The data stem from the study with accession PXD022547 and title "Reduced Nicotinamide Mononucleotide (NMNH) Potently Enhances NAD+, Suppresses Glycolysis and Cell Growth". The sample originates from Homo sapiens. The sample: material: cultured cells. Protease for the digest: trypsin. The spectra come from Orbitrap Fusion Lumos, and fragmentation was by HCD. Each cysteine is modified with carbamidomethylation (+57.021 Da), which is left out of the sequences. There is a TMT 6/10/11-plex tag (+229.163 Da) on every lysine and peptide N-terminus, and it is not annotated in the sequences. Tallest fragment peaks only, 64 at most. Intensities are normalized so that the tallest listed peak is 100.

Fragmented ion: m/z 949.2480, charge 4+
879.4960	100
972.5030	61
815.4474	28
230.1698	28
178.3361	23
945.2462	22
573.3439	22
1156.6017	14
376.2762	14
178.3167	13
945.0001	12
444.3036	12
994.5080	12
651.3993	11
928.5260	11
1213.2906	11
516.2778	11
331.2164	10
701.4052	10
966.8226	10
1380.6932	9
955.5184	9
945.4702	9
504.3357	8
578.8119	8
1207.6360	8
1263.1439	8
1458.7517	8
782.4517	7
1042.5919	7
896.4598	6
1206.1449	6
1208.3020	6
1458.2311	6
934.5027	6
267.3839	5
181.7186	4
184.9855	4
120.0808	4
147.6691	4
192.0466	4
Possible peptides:
1. TIEQNINNLNVSEADRKCEIDPMFQK (confidence 0.99)
Modified residues: only the fixed ones
Calculated monoisotopic mass: 3792.9747 Da
Precursor error: -3.1 ppm
Bonds covered: 18 of 25
Taxon: Homo sapiens
Matched peaks:
879.4960	100 = y_5
972.5030	61 = b_21+++
815.4474	28 = b_5
230.1698	28 = whole tag
178.3361	23 = n/a
945.2462	22 = p-NH3++++ isotope
573.3439	22 = b_3
1156.6017	14 = b_8
376.2762	14 = y_1
178.3167	13 = n/a
945.0001	12 = p-NH3++++
444.3036	12 = b_2
994.5080	12 = y_6
651.3993	11 = y_3
928.5260	11 = b_6
1213.2906	11 = n/a
516.2778	11 = n/a
331.2164	10 = b_1
701.4052	10 = b_4
966.8226	10 = n/a
1380.6932	9 = n/a
955.5184	9 = y_11++
945.4702	9 = n/a
504.3357	8 = y_2
578.8119	8 = n/a
1207.6360	8 = n/a
1263.1439	8 = y_17++
1458.7517	8 = n/a
782.4517	7 = y_4
1042.5919	7 = b_7
896.4598	6 = b_19+++
1206.1449	6 = y_16++
1208.3020	6 = n/a
1458.2311	6 = b_21++
934.5027	6 = n/a
267.3839	5 = n/a
181.7186	4 = n/a
184.9855	4 = n/a
120.0808	4 = imm(F)
147.6691	4 = n/a
192.0466	4 = n/a